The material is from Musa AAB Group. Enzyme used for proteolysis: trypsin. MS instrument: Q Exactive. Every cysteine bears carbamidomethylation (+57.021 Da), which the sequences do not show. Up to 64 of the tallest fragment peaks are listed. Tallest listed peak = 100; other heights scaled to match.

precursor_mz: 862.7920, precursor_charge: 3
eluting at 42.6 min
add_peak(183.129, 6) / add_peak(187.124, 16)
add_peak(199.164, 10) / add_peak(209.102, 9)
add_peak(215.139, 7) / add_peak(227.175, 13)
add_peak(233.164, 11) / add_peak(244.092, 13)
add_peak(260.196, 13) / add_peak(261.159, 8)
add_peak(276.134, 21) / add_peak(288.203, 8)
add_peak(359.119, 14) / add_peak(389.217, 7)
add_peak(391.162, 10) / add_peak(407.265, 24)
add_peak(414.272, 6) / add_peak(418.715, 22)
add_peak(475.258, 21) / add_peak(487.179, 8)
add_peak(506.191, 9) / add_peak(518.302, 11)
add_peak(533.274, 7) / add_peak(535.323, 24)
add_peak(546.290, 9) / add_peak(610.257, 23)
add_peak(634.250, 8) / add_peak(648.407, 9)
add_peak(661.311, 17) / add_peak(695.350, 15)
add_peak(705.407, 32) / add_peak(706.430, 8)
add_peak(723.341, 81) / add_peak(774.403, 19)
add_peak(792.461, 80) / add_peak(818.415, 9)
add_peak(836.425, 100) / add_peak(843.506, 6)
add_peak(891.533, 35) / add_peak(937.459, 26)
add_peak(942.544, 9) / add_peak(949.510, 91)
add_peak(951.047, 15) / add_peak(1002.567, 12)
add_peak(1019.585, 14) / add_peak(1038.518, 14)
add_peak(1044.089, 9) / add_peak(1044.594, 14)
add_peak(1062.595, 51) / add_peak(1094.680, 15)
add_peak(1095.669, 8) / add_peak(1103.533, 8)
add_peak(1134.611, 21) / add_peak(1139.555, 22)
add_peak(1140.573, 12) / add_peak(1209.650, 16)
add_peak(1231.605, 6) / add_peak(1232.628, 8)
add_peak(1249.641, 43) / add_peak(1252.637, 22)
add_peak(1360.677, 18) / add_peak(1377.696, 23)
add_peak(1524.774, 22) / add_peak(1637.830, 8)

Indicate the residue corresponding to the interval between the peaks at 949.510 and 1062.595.
Between the peaks lies a gap of 113.085, matching leucine or isoleucine (L/I), for which the residue mass is 113.084.

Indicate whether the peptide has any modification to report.
No reportable modification.

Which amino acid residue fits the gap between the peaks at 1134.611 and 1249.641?
A residue mass of 115.027, that of aspartate (D), matches the observed gap of 115.030.

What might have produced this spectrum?
AHTDAGGIILLFQDDQVSGLQFLK, probability 99%

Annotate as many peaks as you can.
ion	m/z
b9	836.425
b10	949.510
b8	723.341
y7	792.461
b11	1062.595
y11	1249.641
y8	891.533
y3	407.265
y4	535.323
y12	1377.696
b7	610.257
y13	1524.774
b9²⁺	418.715
y10	1134.611
b10²⁺	475.258
FQ internal	276.134
y12-NH3	1360.677
b12	1209.650
a8	695.350
y9	1019.585
QDD internal	359.119
II internal	227.175
QD internal	244.092
y2	260.196
y9-NH3	1002.567
LF-CO internal	233.164
y4-NH3	518.302
FQD internal	391.162
b9-H2O	818.415
y5	648.407
b2	209.102
FQDD internal	506.191
LF internal	261.159
QDDQ internal	487.179
LFQ internal	389.217
Apparently also in the isolation window: TISGRPPLKIPINNALQSWLLTTYLDEELR, 4+, precursor 863.73. Ions: b2 215.139, y2 288.203, y4 546.290, y5 661.311, y6 774.403, y7 937.459, y9 1139.555, y10 1252.637